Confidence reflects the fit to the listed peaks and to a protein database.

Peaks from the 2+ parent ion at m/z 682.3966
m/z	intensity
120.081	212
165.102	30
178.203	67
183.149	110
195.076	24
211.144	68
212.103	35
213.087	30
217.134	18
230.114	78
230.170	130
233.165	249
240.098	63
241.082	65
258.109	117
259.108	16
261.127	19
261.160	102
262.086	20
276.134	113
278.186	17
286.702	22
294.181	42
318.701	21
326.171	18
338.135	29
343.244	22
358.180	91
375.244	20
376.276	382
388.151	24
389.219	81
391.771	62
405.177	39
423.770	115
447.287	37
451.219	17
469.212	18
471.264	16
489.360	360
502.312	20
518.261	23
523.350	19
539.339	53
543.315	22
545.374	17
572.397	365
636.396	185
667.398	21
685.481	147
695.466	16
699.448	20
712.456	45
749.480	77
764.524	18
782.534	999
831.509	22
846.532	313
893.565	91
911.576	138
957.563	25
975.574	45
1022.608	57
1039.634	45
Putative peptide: LFQEPLM(ox)LK(tmt)
Estimated confidence: 99%
Alternative assignments: none
PTMs: oxidation on M7 and a TMT 6/10/11-plex tag on K9
Formula: C61[13C]4H107N12[15N]O16S
Theoretical neutral mass: 1362.7784 Da
Share of listed intensity explained: 74%
Bond coverage: 7 of 8
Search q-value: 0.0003
Taxon: Mus musculus
Measured neutral mass: 1362.779 Da
Assigned peaks:
120.081	212	immonium F
165.102	30	n/a
178.203	67	n/a
183.149	110	n/a
195.076	24	n/a
211.144	68	n/a
212.103	35	n/a
213.087	30	n/a
217.134	18	n/a
230.114	78	n/a
230.170	130	intact tag
233.165	249	a2
240.098	63	n/a
241.082	65	n/a
258.109	117	n/a
259.108	16	n/a
261.127	19	n/a
261.160	102	b2
262.086	20	n/a
276.134	113	n/a
278.186	17	n/a
286.702	22	n/a
294.181	42	n/a
318.701	21	n/a
326.171	18	n/a
338.135	29	n/a
343.244	22	y4-CH4SO²⁺
358.180	91	internal PLM(ox)
375.244	20	y4²⁺
376.276	382	y1
388.151	24	n/a
389.219	81	b3
391.771	62	y5-CH4SO²⁺
405.177	39	internal FQE
423.770	115	y5²⁺
447.287	37	n/a
451.219	17	n/a
469.212	18	n/a
471.264	16	internal PLM(ox)L
489.360	360	y2
502.312	20	n/a
518.261	23	b4
523.350	19	n/a
539.339	53	n/a
543.315	22	y7-H2O²⁺
545.374	17	n/a
572.397	365	y3-CH4SO
636.396	185	y3
667.398	21	n/a
685.481	147	y4-CH4SO
695.466	16	n/a
699.448	20	n/a
712.456	45	n/a
749.480	77	y4
764.524	18	n/a
782.534	999	y5-CH4SO
831.509	22	n/a
846.532	313	y5
893.565	91	n/a
911.576	138	y6-CH4SO
957.563	25	y6-H2O
975.574	45	y6
1022.608	57	n/a
1039.634	45	y7-CH4SO

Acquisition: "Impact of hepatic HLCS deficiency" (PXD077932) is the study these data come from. Source species: Mus musculus. Protein cleavage by trypsin. Fragment spectra were generated by HCD and measured on Orbitrap Fusion Lumos.